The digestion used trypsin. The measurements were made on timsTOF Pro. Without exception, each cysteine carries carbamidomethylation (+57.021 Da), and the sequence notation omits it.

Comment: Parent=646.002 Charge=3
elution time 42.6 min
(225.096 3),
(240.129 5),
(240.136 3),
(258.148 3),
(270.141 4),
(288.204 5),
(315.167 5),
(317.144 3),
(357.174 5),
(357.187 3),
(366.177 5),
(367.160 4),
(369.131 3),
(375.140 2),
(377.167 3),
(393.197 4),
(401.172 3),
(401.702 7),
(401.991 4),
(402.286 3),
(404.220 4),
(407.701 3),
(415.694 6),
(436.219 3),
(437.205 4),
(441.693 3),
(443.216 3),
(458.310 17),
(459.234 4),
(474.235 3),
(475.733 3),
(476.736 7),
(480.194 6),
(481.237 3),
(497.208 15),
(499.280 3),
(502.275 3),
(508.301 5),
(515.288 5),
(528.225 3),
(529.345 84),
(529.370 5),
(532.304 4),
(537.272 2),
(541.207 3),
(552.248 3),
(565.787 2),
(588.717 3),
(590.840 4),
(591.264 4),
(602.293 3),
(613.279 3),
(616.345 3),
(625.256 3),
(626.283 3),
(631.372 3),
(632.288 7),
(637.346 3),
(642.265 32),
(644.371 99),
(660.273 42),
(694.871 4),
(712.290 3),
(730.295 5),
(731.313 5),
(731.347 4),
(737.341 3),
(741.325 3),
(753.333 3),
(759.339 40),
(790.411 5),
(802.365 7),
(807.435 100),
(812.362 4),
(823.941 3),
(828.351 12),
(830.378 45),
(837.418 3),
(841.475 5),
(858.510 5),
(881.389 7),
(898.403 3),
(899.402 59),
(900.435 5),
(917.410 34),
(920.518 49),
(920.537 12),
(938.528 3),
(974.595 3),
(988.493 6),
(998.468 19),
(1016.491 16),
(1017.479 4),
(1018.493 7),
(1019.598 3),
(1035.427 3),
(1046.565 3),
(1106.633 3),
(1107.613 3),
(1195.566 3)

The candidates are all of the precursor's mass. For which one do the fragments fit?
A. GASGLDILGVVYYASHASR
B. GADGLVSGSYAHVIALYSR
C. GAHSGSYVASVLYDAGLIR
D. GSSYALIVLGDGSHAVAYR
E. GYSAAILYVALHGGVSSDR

GAHSGSYVASVLYDAGLIR, candidate C. Looking at matched b and y ions, we get 0 for A, 1 for B, 16 for C, 0 for D and 2 for E.

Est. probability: 99%
Annotated peaks:
- 225.10: internal-HS
- 288.20: y2+
- 357.17: internal-DAGL
- 404.22: y7++
- 415.69: b9++
- 458.31: y4+
- 497.21: b6+
- 529.35: y5+
- 642.27: b7-H2O+
- 644.37: y6+
- 660.27: b7+
- 731.35: a8+
- 741.33: b8-H2O+
- 759.34: b8+
- 790.41: y7-NH3+
- 807.44: y7+
- 812.36: b9-H2O+
- 830.38: b9+
- 899.40: b10-H2O+
- 917.41: b10+
- 920.52: y8+
- 998.47: b11-H2O+
- 1016.49: b11+
- 1019.60: y9+
- 1106.63: y10+